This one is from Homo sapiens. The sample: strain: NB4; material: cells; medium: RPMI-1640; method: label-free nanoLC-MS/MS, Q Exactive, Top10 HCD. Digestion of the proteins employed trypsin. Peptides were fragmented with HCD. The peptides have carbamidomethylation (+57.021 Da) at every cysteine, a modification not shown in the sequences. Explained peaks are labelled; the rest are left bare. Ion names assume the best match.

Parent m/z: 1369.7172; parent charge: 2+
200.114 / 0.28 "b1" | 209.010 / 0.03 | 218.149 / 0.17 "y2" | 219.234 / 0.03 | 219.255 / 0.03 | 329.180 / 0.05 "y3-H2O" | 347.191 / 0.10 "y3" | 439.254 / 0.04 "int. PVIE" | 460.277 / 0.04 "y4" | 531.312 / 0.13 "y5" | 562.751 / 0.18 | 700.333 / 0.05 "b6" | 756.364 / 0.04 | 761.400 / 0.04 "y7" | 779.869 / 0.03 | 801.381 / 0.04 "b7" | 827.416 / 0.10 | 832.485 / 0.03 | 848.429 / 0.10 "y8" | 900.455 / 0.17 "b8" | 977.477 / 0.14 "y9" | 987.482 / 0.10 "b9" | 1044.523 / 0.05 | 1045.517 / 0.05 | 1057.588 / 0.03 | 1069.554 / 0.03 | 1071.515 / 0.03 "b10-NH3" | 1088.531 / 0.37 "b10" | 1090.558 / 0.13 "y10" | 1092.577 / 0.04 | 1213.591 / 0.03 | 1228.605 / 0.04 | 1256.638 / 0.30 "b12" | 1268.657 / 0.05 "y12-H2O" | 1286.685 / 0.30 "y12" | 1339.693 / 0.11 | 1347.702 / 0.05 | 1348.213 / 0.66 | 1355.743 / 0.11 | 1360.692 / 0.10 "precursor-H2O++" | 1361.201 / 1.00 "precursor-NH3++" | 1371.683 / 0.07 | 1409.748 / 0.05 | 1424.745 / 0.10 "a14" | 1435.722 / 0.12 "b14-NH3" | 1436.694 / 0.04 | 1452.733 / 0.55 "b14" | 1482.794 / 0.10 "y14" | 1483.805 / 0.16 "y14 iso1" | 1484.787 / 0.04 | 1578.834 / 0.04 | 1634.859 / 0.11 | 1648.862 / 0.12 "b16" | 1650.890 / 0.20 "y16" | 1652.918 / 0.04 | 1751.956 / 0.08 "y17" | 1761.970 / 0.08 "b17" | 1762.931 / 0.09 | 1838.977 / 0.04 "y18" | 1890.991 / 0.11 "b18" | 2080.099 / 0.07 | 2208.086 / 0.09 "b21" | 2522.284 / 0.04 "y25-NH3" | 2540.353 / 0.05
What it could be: {"[+43.0058]-RPSTSQTVSTPAPVPVIESTEAIEAK": 0.99}
Mods: carbamylation on the N-terminus | Matched intensity: 71% | Backbone bonds with an ion: 16 of 25 | Taxon: Homo sapiens